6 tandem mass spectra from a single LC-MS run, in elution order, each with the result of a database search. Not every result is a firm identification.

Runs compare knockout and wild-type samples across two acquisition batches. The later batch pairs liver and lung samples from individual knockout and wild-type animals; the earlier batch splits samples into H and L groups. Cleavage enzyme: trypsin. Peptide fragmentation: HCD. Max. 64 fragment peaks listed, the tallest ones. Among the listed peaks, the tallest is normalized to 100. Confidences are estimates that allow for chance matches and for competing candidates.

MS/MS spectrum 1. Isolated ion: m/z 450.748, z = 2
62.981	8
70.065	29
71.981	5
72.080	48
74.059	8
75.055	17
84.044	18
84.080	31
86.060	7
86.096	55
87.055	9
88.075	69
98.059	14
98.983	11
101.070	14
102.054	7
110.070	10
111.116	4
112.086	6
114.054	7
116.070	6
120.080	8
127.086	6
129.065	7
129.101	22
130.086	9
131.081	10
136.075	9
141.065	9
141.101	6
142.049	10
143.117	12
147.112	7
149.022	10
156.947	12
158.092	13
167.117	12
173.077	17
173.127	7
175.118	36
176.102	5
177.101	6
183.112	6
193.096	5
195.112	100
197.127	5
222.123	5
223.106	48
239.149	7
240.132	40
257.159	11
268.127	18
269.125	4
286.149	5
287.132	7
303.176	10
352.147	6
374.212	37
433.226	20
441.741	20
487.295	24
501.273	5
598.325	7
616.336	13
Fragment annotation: 175.12 [y1], 303.18 [y2], 374.21 [y3], 487.30 [y4], 616.34 [y5], 286.15 [y2-NH3], 268.13 [b2-NH3], 158.09 [a1], 257.16 [a2], 441.74 [precursor-H2O²⁺], 72.08 [Imm-V], 84.04 [Imm-E-H2O], 86.10 [Imm-L/I], 101.07 [Imm-Q], 102.05 [Imm-E], 112.09 [Imm-R-NH3], 269.13 [b2-NH3 M+1]
Likeliest peptide: (+57.02)-QVEIAQR
How sure: 55%

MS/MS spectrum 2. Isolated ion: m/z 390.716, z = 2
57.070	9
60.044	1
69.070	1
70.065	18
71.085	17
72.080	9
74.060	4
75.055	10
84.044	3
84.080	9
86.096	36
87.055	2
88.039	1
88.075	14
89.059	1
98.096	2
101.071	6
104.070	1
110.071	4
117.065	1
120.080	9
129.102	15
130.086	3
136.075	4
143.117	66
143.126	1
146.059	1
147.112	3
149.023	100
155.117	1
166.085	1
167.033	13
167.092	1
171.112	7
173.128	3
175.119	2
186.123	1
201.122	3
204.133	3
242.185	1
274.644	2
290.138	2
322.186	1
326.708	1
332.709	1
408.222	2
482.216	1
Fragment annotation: 147.11 [y1], 204.13 [y2], 408.22 [y4], 171.11 [b2], 129.10 [y1-H2O], 130.09 [y1-NH3], 186.12 [y2-H2O], 143.12 [a2], 74.06 [Imm-T], 84.08 [Imm-K-NH3], 86.10 [Imm-L/I], 120.08 [Imm-F]
Likeliest peptide: GITTGFGK
How sure: 85%
Formula: C35H57N9O11; Bond coverage: 4 of 7

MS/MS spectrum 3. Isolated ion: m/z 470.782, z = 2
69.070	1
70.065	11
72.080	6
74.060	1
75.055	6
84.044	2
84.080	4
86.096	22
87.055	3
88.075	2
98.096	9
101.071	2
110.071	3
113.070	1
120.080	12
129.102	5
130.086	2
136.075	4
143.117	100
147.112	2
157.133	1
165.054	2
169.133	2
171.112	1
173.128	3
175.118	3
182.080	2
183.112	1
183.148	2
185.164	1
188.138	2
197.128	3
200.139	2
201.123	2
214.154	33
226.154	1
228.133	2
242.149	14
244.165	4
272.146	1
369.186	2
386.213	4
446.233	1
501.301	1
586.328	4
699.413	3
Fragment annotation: 175.12 [y1], 386.21 [y3], 586.33 [y5], 699.41 [y6], 171.11 [b1], 242.15 [b2], 369.19 [y3-NH3], 143.12 [a1], 214.15 [a2], 173.13 [internal-IS-CO], 183.11 [internal-IS-H2O], 201.12 [internal-IS], 70.07 [Imm-P], 86.10 [Imm-L/I], 87.06 [Imm-N]
Likeliest peptide: (+57.02)-LAISIPNR
How sure: 70%

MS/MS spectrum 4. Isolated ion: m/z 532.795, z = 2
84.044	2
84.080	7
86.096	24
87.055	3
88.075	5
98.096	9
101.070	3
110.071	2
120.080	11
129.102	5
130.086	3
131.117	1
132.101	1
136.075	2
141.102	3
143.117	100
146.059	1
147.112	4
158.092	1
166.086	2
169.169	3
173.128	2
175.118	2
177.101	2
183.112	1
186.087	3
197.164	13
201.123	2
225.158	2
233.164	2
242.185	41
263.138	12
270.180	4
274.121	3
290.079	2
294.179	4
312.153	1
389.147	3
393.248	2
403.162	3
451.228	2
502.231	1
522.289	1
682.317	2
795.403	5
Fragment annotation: 147.11 [y1], 294.18 [y2], 393.25 [y3], 522.29 [y4], 682.32 [y5], 795.40 [y6], 270.18 [b2], 129.10 [y1-H2O], 130.09 [y1-NH3], 143.12 [a1], 242.19 [a2], 274.12 [internal-LC(+57.02)], 290.08 [internal-C(+57.02)E], 389.15 [internal-C(+57.02)EV], 403.16 [internal-LC(+57.02)E], 502.23 [internal-VLC(+57.02)E], 84.04 [Imm-E-H2O], 84.08 [Imm-K-NH3], 86.10 [Imm-L/I], 120.08 [Imm-F]
Likeliest peptide: (+57.02)-LVLC(+57.02)EVFK
How sure: 75%

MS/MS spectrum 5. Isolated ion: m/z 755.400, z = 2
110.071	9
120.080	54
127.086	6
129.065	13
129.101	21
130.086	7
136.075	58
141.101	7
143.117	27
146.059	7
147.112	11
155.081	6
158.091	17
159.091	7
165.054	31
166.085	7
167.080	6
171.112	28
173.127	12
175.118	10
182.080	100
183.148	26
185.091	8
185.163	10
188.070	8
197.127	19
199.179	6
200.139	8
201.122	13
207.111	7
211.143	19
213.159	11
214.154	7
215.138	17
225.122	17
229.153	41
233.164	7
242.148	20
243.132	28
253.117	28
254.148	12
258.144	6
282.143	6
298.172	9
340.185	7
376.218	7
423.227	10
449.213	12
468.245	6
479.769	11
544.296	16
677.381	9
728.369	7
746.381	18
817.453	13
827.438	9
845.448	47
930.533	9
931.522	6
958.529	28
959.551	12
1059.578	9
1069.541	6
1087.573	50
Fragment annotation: 182.08 [y1], 253.12 [y2], 423.23 [y4], 449.21 [b3], 746.38 [b6], 845.45 [b7], 958.53 [b8], 479.77 [b8²⁺], 1087.57 [b9], 544.30 [b9²⁺], 728.37 [b6-H2O], 827.44 [b7-H2O], 817.45 [a7], 930.53 [a8], 1059.58 [a9], 242.15 [internal-LGA], 298.17 [internal-PSL], 136.08 [Imm-Y], 931.52 [a8 M+1]
Likeliest peptide: EYRPSLVLELGAY
How sure: 99%
Formula: C70H108N16O21; Bond coverage: 7 of 12

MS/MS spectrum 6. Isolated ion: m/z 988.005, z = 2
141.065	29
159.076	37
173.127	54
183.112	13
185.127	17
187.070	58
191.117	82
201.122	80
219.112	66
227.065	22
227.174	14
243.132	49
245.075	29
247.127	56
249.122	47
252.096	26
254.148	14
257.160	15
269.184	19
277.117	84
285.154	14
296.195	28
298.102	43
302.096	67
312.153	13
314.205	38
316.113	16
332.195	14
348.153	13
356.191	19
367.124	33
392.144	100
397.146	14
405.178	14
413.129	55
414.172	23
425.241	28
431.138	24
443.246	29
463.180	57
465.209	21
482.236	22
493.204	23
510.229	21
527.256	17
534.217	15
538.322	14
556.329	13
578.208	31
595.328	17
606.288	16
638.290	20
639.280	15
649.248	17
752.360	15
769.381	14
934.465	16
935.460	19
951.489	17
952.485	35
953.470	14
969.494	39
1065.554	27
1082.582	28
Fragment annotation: 247.13 [y2], 201.12 [b2], 314.21 [b3], 443.25 [b4], 556.33 [b5], 969.49 [b10], 1082.58 [b11], 183.11 [b2-H2O], 296.20 [b3-H2O], 425.24 [b4-H2O], 538.32 [b5-H2O], 951.49 [b10-H2O], 1065.55 [b11-NH3], 173.13 [a2], 298.10 [internal-EDA-H2O], 302.10 [internal-DAD], 316.11 [internal-EDA], 332.20 [internal-IAF], 348.15 [internal-AFE], 392.14 [internal-FED], 431.14 [internal-EDAD], 463.18 [internal-AFED]
Likeliest peptide: SLLELGGNNAIIAFEDADL
How sure: 90%
Formula: C87H139N21O31; Bond coverage: 7 of 18